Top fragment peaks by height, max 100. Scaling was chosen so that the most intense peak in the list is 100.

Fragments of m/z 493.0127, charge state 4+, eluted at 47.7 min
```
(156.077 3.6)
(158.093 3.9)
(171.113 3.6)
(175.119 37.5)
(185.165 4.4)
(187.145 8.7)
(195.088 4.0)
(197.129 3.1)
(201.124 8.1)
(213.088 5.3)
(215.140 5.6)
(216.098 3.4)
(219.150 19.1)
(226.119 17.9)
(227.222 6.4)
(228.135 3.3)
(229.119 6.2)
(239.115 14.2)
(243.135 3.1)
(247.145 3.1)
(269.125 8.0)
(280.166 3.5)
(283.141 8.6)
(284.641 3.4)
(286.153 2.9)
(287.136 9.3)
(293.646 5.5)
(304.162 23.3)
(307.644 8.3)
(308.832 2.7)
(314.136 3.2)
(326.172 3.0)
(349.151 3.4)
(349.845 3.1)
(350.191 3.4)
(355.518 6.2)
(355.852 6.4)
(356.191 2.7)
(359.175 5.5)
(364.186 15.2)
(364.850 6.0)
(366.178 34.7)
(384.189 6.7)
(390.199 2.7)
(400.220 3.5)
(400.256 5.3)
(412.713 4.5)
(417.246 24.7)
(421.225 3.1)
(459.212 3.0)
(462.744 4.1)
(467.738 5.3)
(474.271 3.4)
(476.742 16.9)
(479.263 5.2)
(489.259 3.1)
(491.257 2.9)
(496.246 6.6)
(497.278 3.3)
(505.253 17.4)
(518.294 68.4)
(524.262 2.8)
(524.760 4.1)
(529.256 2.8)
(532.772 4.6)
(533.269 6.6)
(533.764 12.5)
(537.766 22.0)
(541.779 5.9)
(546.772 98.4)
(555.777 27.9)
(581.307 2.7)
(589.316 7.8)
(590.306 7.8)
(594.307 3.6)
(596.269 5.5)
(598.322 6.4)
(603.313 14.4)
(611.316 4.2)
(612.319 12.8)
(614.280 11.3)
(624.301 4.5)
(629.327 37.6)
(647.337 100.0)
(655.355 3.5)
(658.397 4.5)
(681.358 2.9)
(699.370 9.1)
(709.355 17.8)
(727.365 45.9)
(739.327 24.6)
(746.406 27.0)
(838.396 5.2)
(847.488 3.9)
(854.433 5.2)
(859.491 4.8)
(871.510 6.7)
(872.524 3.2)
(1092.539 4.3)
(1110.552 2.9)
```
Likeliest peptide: HTHTHLPQGTLVETLER
Estimated confidence: almost certain, 99%
Alternative assignments: none in contention
Mods: none
Monoisotopic mass: 1968.0177 Da
Precursor error: +2.0 ppm
Cleavages seen: 13 of 16
Protein match: Protein angel homolog 1 (angel1, E7F7F7)
Location: 68-84
Taxon: Danio rerio
Neutral mass: 1968.022 Da
Residues the ladder does not order: H1-T2, H3-H5
Ions assigned: 175.119 (y1), 304.162 (y2), 417.246 (y3), 518.294 (y4), 647.337 (y5), 746.406 (y6), 859.491 (y7), 239.115 (b2), 614.280 (b5), 307.644 (b5 2+), 727.365 (b6), 364.186 (b6 2+), 412.713 (b7 2+), 476.742 (b8 2+), 505.253 (b9 2+), 1110.552 (b10), 555.777 (b10 2+), 612.319 (b11 2+), 158.093 (y1-NH3), 286.153 (y2-H2O), 287.136 (y2-NH3), 400.220 (y3-NH3), 629.327 (y5-H2O), 459.212 (b4-H2O), 596.269 (b5-H2O), 709.355 (b6-H2O), 467.738 (b8-H2O 2+), 496.246 (b9-H2O 2+), 1092.539 (b10-H2O), 546.772 (b10-H2O 2+), 603.313 (b11-H2O 2+), 699.370 (a6), 187.145 (internal-TL-CO), 197.129 (internal-TL-H2O), 201.124 (internal-VE-CO), 215.140 (internal-TL), 226.119 (internal-PQ), 229.119 (internal-VE), 243.135 (internal-LE), 283.141 (internal-PQG), 384.189 (internal-PQGT), 489.259 (internal-HTHL)
Another precursor seems to contribute: FVDSFGADK, 2+, precursor 493.24. Ions: 247.145 (b2), 390.199 (y4), 624.301 (y6), 739.327 (y7), 838.396 (y8)

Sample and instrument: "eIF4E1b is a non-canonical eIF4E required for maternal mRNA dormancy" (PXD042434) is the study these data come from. Taxonomy: Danio rerio. Anti-GFP agarose immunoprecipitation from oocyte or embryo lysates, on-bead tryptic digestion; nanoLC (PepMap C18, 120 min gradient) on Orbitrap Exploris 480 or Orbitrap Eclipse with FAIMS, data-dependent acquisition. The proteins had been digested by trypsin. Fragmentation mode: HCD.